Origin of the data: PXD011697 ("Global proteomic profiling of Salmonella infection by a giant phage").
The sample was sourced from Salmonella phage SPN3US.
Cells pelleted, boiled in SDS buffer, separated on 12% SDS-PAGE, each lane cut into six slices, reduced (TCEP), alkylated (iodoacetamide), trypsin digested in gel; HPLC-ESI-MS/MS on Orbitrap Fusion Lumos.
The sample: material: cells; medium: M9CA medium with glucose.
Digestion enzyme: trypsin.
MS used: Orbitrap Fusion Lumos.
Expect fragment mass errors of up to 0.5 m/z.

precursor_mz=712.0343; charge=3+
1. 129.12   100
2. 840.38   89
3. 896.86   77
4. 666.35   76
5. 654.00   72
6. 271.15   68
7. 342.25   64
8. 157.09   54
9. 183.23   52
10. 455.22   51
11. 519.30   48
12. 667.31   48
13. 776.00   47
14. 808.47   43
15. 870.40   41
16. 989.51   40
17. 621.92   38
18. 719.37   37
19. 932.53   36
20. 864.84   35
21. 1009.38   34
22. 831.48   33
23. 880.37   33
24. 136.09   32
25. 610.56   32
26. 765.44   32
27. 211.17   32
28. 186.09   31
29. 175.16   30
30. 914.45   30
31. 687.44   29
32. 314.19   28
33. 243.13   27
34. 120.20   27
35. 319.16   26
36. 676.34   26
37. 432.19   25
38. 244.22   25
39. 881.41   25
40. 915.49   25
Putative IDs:
* GVNAIELMHDAIGHIM(ox)QLR, firm
Chemical formula: C91H152N28O27S2; Theoretical neutral mass: 2133.0823 Da; Error: -0.6 ppm; Explained intensity: 52%; Residues the ladder does not order: G1-V2, H9-I12, G13-H14, I15-L18
Assignments:
* 175.16 = y1
* 676.34 = y5
* 870.40 = y7
* 654.00 = y11²⁺
* 719.37 = y12²⁺
* 776.00 = y13²⁺
* 840.38 = y14²⁺
* 896.86 = y15²⁺
* 932.53 = y16²⁺
* 989.51 = y17²⁺
* 157.09 = b2
* 271.15 = b3
* 342.25 = b4
* 455.22 = b5
* 129.12 = a2
* 243.13 = a3
* 314.19 = a4